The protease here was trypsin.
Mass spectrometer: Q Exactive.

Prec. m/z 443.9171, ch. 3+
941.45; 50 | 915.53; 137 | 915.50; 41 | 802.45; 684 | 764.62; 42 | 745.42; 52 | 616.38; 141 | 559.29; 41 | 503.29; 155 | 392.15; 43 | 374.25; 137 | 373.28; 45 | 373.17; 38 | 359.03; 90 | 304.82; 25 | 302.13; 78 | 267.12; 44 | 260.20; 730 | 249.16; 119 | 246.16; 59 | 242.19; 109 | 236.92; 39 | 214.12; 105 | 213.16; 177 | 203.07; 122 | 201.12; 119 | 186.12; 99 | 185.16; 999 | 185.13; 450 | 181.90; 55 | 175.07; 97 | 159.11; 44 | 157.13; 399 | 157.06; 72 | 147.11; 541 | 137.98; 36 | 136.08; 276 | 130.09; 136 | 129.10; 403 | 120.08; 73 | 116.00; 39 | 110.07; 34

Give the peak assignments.
y1-18	129.10
y1-17	130.09
y1	147.11
SD-28 internal	175.07
a2	185.16
SD internal	203.07
b2	213.16
VSD internal	302.13
SDIG internal	373.17
y3	374.25
y4	503.29
y10^2	559.29
y5	616.38
y6	745.42
y7	802.45
y8	915.53

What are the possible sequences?
LVSDIGELEARK (0.99)